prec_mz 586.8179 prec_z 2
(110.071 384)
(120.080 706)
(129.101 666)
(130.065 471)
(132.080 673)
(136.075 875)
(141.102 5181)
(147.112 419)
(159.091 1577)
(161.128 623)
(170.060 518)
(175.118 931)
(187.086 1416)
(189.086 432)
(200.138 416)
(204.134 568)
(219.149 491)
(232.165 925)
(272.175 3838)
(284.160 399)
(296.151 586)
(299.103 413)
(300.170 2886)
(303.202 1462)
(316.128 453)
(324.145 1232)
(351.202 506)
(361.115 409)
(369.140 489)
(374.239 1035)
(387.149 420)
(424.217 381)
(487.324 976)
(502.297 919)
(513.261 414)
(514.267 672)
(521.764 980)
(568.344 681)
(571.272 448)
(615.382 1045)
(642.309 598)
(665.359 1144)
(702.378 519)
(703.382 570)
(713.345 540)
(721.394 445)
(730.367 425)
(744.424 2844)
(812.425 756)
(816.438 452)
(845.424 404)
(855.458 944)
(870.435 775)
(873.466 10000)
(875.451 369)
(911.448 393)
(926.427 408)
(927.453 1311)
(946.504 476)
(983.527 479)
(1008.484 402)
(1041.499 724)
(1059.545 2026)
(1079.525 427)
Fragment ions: 147.112: y1 +K | 487.324: y4 +VLQ | 615.382: y5 +Q | 744.424: y6 +E | 873.466: y7 +E | 1059.545: y8 +W | 300.170: b2 +LW | 129.101: y1-H2O | 855.458: y7-H2O | 521.764: y8-NH3++ | 272.175: a2 | 316.128: int. WE | 369.140: int. EEQ-H2O | 387.149: int. EEQ | 159.091: immonium W
Match: LWEEQVLQK
P(correct): 0.98
Other possibilities: none found
PTMs: none
Calculated mass: 1171.6237 Da
Mass error: -2.1 ppm
Matched intensity: 45%
Protein: Mitochondrial import inner membrane translocase subunit Tim29 (TIMM29, Q9BSF4)
Taxon: Homo sapiens

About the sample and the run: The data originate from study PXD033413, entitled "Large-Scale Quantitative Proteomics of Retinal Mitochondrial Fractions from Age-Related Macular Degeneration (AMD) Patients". Sample organism: Homo sapiens. Conditions of this sample: material: retinal pigment epithelium, organelle-enriched fraction; clinical group: early AMD (Minnesota Grading System stage 2). Peptides were produced with trypsin as the protease. Note that the instrument was Orbitrap Fusion Lumos.